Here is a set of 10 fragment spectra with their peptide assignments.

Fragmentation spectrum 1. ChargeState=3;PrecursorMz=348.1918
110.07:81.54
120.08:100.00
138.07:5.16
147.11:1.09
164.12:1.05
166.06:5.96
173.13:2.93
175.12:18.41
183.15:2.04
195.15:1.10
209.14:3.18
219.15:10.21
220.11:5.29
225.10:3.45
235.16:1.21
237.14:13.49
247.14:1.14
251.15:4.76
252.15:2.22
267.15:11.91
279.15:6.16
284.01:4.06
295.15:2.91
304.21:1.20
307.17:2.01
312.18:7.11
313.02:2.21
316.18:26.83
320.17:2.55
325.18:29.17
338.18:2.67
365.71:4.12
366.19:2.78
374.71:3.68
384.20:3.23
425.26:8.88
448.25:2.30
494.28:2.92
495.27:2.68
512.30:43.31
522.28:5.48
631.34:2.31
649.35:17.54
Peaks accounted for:
110.07,imm. H
120.08,imm. F
175.12,y1+
209.14,VH-CO internal
219.15,FV-CO internal
225.10,HS internal
237.14,VH internal
247.14,FV internal
251.15,LH internal
267.15,a2+
295.15,b2+
312.18,y2+
316.18,y5-H2O++
320.17,HSL-H2O internal
325.18,y5++
338.18,HSL internal
365.71,y6-H2O++
374.71,y6++
384.20,FVH internal
425.26,y3+
448.25,y7++
494.28,y4-H2O+
495.27,y4-NH3+
512.30,y4+
631.34,y5-H2O+
649.35,y5+
ID: FFVHSLHR (near certain, 99%)
Molecular formula: C50H71N15O10
Bond coverage: 7 of 7
Protein: Pseudouridylate synthase RPUSD4, mitochondrial (RPUSD4, Q96CM3)
Position in protein: 348-355
Species: Homo sapiens

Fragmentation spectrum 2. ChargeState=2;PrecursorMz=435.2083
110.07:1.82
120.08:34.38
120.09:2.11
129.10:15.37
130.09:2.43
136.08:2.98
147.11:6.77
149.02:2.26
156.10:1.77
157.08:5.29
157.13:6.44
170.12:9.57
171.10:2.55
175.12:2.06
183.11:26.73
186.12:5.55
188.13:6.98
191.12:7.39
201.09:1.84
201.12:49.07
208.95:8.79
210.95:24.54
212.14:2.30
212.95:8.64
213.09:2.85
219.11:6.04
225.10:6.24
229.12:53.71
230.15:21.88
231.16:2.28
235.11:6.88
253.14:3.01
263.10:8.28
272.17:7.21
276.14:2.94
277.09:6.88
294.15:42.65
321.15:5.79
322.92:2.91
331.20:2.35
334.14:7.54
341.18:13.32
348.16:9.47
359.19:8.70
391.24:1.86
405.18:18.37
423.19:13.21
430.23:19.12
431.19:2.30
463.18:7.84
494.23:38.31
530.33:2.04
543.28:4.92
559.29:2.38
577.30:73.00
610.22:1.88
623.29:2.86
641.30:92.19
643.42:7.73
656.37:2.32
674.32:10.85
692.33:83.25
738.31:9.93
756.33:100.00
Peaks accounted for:
120.08,imm. F
129.10,y1-H2O+
130.09,y1-NH3+
147.11,y1+
191.12,FA-CO internal
201.09,AE internal
201.12,a2+
219.11,FA internal
229.12,b2+
230.15,y2-CH4SO+
235.11,DF-CO internal
263.10,DF internal
276.14,y2-H2O+
277.09,EM(+15.99) internal
294.15,y2+
321.15,y5++
334.14,DFA internal
348.16,FAE internal
359.19,y3-CH4SO+
405.18,y3-H2O+
423.19,y3+
430.23,y4-CH4SO+
463.18,DFAE internal
494.23,y4+
577.30,y5-CH4SO+
623.29,y5-H2O+
641.30,y5+
692.33,y6-CH4SO+
738.31,y6-H2O+
756.33,y6+
ID: IDFAEM(+15.99)K (near certain, 99%)
Molecular formula: C38H60N8O13S
Bond coverage: 6 of 6
Protein: Protein mono-ADP-ribosyltransferase PARP11 (PARP11, Q9NR21)
Position in protein: 86-92
Species: Homo sapiens

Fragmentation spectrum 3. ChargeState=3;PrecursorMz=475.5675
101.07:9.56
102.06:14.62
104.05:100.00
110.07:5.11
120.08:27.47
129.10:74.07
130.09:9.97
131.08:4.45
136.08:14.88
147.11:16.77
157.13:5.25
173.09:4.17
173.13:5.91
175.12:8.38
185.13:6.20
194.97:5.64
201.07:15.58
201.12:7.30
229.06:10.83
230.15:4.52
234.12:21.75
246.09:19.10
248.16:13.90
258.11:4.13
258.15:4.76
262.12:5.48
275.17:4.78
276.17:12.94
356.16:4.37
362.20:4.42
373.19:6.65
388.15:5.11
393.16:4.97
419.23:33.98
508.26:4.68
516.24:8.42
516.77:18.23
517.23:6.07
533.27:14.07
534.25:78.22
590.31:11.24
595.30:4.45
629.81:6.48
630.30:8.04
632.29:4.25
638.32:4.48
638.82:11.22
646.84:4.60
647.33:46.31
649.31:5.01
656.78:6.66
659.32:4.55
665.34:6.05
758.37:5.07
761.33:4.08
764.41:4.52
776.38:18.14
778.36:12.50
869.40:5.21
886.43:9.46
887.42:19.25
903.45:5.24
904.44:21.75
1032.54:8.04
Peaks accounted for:
101.07,imm. Q
102.06,imm. E
104.05,imm. M
120.08,imm. F
129.10,y1-H2O+
130.09,y1-NH3+
147.11,y1+
173.09,y3-NH3++
229.06,b2-NH3+
230.15,y2-H2O+
234.12,NF-CO internal
246.09,b2+
248.16,y2+
258.11,QE internal
262.12,NF internal
276.17,FK internal
362.20,y3+
388.15,N(+0.98)GNT internal
393.16,b3+
419.23,y4+
508.26,y9-NH3++
516.24,y5-H2O+
516.77,y9++
517.23,y5-NH3+
533.27,FKQE internal
534.25,y5+
590.31,y10++
632.29,b5-NH3+
638.32,y11-H2O++
638.82,y11-NH3++
649.31,b5+
758.37,y7-H2O+
761.33,b6-NH3+
776.38,y7+
778.36,b6+
886.43,y8-H2O+
887.42,y8-NH3+
904.44,y8+
1032.54,y9+
ID: MNFKQELN(+0.98)GNTK (near certain, 99%)
Molecular formula: C60H97N17O21S
Bond coverage: 10 of 11
Protein: Apolipoprotein B-100 (APOB, P04114)
Position in protein: 3438-3449
Species: Homo sapiens

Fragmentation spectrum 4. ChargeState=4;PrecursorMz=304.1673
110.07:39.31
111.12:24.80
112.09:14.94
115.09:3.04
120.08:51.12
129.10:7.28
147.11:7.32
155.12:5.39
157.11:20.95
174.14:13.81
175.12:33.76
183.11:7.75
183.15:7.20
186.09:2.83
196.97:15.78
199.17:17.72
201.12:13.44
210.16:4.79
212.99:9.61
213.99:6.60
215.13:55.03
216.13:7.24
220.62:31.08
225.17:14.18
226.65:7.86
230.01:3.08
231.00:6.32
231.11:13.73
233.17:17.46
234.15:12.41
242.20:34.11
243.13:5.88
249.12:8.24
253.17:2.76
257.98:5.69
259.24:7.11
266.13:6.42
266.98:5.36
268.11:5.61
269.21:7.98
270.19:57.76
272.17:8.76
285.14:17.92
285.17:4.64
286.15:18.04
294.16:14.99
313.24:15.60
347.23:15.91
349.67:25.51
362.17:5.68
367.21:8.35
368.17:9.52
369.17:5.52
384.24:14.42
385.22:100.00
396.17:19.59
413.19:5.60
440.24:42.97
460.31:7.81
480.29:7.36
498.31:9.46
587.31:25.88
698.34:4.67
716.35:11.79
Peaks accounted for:
110.07,imm. H
112.09,imm. R-NH3
120.08,imm. F
157.11,y1-H2O+
175.12,y1+
220.62,y3++
242.20,a2+
243.13,LE internal
253.17,b2-NH3+
266.13,HQ internal
270.19,b2+
285.14,FH internal
285.17,y2-H2O+
286.15,y2-NH3+
294.16,y4++
349.67,y5-H2O++
367.21,b3-H2O+
385.22,b3+
413.19,FHQ internal
440.24,y3+
480.29,b4-H2O+
498.31,b4+
587.31,y4+
698.34,y5-H2O+
716.35,y5+
ID: RLDLEFHQR (near certain, 99%)
Molecular formula: C53H84N18O15
Bond coverage: 6 of 8
Protein: Zinc finger protein 221 (ZNF221, Q9UK13)
Position in protein: 462-470
Species: Homo sapiens

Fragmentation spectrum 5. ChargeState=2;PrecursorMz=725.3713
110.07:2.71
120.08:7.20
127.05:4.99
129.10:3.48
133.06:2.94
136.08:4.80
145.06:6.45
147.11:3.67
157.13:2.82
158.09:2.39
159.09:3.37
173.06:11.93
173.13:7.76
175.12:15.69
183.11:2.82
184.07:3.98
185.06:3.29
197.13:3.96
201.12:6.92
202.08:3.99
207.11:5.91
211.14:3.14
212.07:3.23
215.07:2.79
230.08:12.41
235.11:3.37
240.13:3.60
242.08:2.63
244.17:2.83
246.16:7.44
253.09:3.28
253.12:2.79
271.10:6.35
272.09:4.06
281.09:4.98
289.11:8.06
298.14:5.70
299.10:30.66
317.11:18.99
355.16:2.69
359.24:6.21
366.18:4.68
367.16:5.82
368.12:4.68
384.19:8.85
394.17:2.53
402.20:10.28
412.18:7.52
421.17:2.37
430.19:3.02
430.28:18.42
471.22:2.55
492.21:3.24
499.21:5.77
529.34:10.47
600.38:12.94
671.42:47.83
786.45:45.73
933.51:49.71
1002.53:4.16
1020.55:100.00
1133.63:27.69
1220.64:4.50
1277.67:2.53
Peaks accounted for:
120.08,imm. F
145.06,a2+
158.09,y1-NH3+
173.06,b2+
173.13,SL-CO internal
175.12,y1+
183.11,SL-H2O internal
201.12,SL internal
202.08,a3+
207.11,SF-CO internal
212.07,b3-H2O+
230.08,b3+
235.11,SF internal
246.16,y2+
289.11,a4+
299.10,b4-H2O+
317.11,b4+
359.24,y3+
402.20,a5+
412.18,b5-H2O+
421.17,SFDA internal
430.19,b5+
430.28,y4+
499.21,b6-H2O+
529.34,y5+
600.38,y6+
671.42,y7+
786.45,y8+
933.51,y9+
1002.53,y10-H2O+
1020.55,y10+
1133.63,y11+
ID: N(+0.98)GGSLSFDAAVALAR (near certain, 99%)
Molecular formula: C62H100N18O22
Bond coverage: 13 of 14
Protein: Rho GTPase-activating protein 30 (ARHGAP30, Q7Z6I6)
Position in protein: 991-1005
Species: Homo sapiens

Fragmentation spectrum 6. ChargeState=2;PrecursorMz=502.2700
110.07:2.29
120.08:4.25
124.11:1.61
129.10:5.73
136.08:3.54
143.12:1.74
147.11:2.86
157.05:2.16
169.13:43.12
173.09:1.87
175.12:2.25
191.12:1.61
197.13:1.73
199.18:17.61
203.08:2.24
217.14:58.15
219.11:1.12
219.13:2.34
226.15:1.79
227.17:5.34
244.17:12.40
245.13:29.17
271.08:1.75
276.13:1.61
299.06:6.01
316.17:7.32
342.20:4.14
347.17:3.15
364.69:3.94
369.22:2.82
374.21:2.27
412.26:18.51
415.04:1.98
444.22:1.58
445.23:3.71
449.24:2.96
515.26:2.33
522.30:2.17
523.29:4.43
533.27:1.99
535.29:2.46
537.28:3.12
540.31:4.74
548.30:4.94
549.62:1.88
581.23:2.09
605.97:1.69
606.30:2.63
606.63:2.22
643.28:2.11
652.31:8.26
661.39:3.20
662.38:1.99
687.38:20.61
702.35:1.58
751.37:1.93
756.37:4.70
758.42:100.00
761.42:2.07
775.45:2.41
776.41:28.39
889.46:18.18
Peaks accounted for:
120.08,imm. F
129.10,y1-H2O+
147.11,y1+
191.12,AF-CO internal
203.08,MA internal
217.14,a2+
219.11,AF internal
226.15,y2-H2O+
244.17,y2+
245.13,b2+
276.13,FQ internal
316.17,b3+
347.17,AFQ internal
412.26,y4+
444.22,AFQP internal
445.23,y8++
523.29,y5-NH3+
540.31,y5+
687.38,y6+
758.42,y7+
889.46,y8+
ID: LMAFQPAPK with an M+1 precursor (very likely, 90%)
Molecular formula: C47H75N11O11S
Bond coverage: 7 of 8
Protein: Pyrroline-5-carboxylate reductase 2 (PYCR2, Q96C36)
Position in protein: 108-116
Species: Homo sapiens

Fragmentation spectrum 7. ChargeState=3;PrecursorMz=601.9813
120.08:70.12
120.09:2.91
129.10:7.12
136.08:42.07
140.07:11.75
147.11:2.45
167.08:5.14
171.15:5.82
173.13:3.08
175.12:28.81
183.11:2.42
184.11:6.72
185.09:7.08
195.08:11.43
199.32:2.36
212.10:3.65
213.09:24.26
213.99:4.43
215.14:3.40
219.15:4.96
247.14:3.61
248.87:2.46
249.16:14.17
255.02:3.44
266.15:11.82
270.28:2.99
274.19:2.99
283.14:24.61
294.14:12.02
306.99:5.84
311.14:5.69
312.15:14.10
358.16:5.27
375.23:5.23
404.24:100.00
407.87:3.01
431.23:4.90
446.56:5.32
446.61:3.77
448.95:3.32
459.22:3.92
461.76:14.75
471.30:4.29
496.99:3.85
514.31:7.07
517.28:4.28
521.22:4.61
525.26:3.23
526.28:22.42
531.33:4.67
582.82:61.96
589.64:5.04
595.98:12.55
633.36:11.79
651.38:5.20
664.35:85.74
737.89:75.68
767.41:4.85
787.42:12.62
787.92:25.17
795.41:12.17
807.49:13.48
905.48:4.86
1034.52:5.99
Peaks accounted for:
120.08,imm. F
136.08,imm. Y
175.12,y1+
213.09,b2-H2O+
215.14,LT internal
219.15,VF-CO internal
247.14,VF internal
283.14,FY-CO internal
311.14,FY internal
312.15,b3-H2O+
358.16,LED internal
404.24,y6++
459.22,b4-H2O+
461.76,y7++
514.31,y4-NH3+
517.28,y8-H2O++
526.28,y8++
531.33,y4+
582.82,y9++
595.98,p-H2O+++
664.35,y10++
737.89,y11++
787.42,y12++
807.49,y6+
905.48,y7-NH3+
1034.52,y8-NH3+
ID: Q(+0.98)TVFYLEDYLTVRR (very likely, 95%)
Molecular formula: C83H126N20O25
Bond coverage: 9 of 13
Protein: Protein arginine N-methyltransferase 8 (PRMT8, Q9NR22)
Position in protein: 337-350
Species: Homo sapiens

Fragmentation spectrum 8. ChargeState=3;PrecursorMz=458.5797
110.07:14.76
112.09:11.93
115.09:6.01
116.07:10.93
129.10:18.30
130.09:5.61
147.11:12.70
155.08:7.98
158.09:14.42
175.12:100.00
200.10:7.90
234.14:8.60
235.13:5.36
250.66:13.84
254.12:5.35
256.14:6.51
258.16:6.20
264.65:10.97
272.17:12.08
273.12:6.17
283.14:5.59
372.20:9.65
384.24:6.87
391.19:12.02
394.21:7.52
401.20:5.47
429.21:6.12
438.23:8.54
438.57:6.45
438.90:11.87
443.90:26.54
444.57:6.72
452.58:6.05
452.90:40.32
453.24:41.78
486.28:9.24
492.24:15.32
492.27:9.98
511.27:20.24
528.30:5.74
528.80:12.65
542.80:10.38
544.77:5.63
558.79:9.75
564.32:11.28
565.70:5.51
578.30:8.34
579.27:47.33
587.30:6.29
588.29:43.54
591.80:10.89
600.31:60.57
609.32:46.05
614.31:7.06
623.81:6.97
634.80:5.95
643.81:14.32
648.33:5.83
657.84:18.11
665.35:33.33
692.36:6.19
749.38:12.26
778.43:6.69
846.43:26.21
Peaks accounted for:
112.09,imm. R-NH3
155.08,PG internal
158.09,y1-NH3+
175.12,y1+
256.14,b4-NH3++
258.16,b2+
264.65,b4++
273.12,y2-NH3+
372.20,b3+
391.19,y3+
452.58,p-H2O+++
452.90,p-NH3+++
453.24,p-NH3+++ isotope
492.24,y4+
492.27,b9++
511.27,b4-NH3+
528.30,b4+
542.80,b10++
558.79,y10++
579.27,y5+
591.80,b11-NH3++
600.31,b11++
609.32,y11++
665.35,b6-NH3+
692.36,y6+
749.38,y7+
778.43,b7-NH3+
846.43,y8+
ID: RTNRPGISTTDR (near certain, 99%)
Molecular formula: C54H96N22O20
Bond coverage: 11 of 11
Protein: Polyadenylate-binding protein 2 (PABPN1, Q86U42)
Position in protein: 248-259
Species: Homo sapiens

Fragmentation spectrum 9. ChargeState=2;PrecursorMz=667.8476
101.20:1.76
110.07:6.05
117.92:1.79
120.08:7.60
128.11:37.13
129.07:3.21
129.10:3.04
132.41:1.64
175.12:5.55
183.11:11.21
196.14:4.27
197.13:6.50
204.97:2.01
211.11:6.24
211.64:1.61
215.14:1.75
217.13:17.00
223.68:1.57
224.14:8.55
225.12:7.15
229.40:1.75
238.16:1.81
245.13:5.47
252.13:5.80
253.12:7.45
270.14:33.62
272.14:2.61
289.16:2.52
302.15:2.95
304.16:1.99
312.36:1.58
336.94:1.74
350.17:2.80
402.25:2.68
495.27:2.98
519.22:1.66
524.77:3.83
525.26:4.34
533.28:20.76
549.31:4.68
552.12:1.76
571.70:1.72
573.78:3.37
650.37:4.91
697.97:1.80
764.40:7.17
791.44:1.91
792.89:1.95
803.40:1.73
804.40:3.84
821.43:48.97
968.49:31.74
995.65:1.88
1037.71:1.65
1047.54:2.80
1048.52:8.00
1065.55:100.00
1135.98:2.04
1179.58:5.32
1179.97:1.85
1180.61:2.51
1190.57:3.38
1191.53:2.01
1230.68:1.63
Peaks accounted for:
120.08,imm. F
128.11,a1+
175.12,y1+
217.13,PF-CO internal
245.13,PF internal
252.13,b2-H2O+
253.12,b2-NH3+
270.14,b2+
272.14,y2-NH3+
289.16,y2+
302.15,PFG internal
350.17,b3-NH3+
402.25,y3+
524.77,y9-NH3++
533.28,y9++
549.31,y4+
764.40,y6+
803.40,y7-H2O+
804.40,y7-NH3+
821.43,y7+
968.49,y8+
1047.54,y9-H2O+
1048.52,y9-NH3+
1065.55,y9+
1179.58,y10+
ID: (+42.01)-LNPFGNTFLNR (near certain, 99%)
Molecular formula: C61H91N17O17
Bond coverage: 9 of 10
Protein: EH domain-containing protein 2 (EHD2, Q9NZN4)
Position in protein: 125-135
Species: Homo sapiens

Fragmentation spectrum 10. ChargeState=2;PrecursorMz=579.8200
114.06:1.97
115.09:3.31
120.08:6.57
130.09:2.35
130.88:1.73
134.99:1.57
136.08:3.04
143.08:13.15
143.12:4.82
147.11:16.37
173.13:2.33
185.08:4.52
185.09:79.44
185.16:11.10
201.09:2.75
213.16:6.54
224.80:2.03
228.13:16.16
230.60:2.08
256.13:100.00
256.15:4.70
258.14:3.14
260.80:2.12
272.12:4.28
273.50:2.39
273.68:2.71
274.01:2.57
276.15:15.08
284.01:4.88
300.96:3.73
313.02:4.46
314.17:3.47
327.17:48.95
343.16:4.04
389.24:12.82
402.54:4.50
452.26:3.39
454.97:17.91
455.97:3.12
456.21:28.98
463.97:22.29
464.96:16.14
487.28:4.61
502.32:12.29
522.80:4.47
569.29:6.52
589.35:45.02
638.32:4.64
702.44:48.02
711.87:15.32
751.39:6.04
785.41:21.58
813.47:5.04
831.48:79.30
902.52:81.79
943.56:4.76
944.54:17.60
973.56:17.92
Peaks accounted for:
130.09,y1-NH3+
147.11,y1+
258.14,y2-H2O+
272.12,AAE internal
276.15,y2+
314.17,AEL internal
343.16,AAAE internal
389.24,y3+
487.28,y9++
502.32,y4+
522.80,y10++
589.35,y5+
702.44,y6+
813.47,y7-H2O+
831.48,y7+
902.52,y8+
973.56,y9+
ID: (+43.01)-AAAAELSLLEK (near certain, 99%)
Molecular formula: C50H87N13O18
Bond coverage: 10 of 10
Protein: Eukaryotic translation elongation factor 1 epsilon-1 (EEF1E1, O43324)
Position in protein: 2-12
Species: Homo sapiens

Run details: The sample under study is from Homo sapiens. Proteins were subjected to digestion with trypsin. Fragmented by HCD.